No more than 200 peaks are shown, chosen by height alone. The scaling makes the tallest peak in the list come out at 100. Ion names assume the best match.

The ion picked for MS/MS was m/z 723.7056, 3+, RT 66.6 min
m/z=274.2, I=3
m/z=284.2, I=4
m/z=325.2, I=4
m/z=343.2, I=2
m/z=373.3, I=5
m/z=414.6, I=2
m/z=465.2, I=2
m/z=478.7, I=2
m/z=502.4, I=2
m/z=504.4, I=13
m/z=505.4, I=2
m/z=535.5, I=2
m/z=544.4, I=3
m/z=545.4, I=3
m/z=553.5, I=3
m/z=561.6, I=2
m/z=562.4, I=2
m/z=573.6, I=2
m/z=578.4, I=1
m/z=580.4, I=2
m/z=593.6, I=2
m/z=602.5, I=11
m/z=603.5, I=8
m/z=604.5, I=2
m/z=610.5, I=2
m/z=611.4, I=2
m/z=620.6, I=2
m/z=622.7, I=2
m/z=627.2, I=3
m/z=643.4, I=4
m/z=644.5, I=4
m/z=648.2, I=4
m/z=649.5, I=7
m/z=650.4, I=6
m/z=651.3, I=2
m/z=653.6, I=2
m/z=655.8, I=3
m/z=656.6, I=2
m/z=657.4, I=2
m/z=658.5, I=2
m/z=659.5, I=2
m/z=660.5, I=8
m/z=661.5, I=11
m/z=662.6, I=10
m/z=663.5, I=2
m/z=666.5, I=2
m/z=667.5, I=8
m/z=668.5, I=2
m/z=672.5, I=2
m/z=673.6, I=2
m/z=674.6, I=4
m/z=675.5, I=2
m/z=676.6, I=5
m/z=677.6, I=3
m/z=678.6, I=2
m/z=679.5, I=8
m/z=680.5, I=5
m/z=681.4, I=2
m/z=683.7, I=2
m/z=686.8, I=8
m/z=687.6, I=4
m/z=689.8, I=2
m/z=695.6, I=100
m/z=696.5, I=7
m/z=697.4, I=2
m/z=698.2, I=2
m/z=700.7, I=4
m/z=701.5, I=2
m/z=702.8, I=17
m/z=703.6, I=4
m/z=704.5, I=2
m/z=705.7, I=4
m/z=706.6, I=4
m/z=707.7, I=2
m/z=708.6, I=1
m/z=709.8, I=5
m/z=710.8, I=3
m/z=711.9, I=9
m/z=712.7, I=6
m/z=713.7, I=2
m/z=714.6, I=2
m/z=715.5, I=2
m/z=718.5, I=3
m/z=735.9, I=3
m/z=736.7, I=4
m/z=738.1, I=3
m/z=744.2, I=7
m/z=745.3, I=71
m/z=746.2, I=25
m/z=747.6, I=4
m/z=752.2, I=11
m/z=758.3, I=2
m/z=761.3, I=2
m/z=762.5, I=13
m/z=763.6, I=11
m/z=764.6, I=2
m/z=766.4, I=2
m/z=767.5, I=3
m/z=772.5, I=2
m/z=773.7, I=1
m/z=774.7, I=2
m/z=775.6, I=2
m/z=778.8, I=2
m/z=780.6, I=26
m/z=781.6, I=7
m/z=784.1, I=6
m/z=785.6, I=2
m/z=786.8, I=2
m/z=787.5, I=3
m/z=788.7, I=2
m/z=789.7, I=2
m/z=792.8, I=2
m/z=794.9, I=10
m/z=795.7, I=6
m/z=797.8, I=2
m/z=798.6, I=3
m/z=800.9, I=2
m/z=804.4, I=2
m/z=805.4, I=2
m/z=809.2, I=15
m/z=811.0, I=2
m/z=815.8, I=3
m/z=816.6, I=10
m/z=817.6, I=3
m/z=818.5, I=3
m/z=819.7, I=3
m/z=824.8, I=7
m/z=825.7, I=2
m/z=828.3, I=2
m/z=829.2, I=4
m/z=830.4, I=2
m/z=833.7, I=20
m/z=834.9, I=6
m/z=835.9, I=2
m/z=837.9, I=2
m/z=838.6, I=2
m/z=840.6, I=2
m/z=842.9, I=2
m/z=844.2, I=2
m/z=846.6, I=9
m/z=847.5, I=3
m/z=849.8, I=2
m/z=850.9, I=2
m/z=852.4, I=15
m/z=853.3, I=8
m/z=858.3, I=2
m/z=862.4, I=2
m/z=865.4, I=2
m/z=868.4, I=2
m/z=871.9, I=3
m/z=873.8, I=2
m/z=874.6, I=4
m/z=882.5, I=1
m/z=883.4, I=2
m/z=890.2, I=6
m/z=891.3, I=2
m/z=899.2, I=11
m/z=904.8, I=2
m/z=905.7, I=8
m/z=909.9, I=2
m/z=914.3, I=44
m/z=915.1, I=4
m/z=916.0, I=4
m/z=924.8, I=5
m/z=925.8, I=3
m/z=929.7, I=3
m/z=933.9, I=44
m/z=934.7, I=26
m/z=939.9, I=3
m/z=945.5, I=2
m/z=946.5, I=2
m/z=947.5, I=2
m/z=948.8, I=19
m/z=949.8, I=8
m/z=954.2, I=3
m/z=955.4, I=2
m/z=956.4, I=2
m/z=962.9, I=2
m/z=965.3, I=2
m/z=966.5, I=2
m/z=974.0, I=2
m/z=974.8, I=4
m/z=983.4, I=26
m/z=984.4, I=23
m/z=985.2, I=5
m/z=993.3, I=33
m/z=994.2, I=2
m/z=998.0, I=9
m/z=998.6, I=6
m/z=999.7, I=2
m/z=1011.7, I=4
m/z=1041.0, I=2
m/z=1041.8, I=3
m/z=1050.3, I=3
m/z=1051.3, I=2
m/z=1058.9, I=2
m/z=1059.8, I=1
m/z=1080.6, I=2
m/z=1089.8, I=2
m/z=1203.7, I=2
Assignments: 274.2 [y2+], 343.2 [b4+], 373.3 [y3+], 504.4 [y4+], 505.4 [y4+ M+1], 602.5 [y10++], 695.6 [y11++], 752.2 [y12++], 762.5 [b8-H2O+], 780.6 [b8+], 781.6 [b8+ M+1], 809.2 [y13++], 833.7 [b15++], 846.6 [y7+], 847.5 [y7+ M+1], 899.2 [b16++], 914.3 [y15++], 948.8 [b17++], 966.5 [b9+], 993.3 [y17++], 998.0 [b18++]
Possible peptides:
1. AISAPINIWNDQQDVMVVR - secure, 99%
Mods: none | Chemical formula: C95H153N27O29S | Theoretical neutral mass: 2168.1048 Da | Mass error: -4.5 ppm | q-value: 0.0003 | Measured neutral mass: 2168.095 Da

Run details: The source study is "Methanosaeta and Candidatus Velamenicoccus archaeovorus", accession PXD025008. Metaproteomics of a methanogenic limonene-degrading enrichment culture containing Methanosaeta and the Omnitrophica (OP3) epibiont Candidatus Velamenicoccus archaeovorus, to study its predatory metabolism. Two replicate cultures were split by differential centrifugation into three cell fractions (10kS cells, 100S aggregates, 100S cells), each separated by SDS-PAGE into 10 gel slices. Conditions of this sample: run type: fraction series; organism: Methanosaeta and Candidatus Velamenicoccus archaeovorus (enrichment culture); material: cells; medium: methanogenic medium with limonene as carbon source; fraction: gel slice 10. Cleavage enzyme: trypsin. Data were collected with CID fragmentation on LTQ Orbitrap Velos. Fragments were measured at unit resolution, so match them within 0.5 m/z.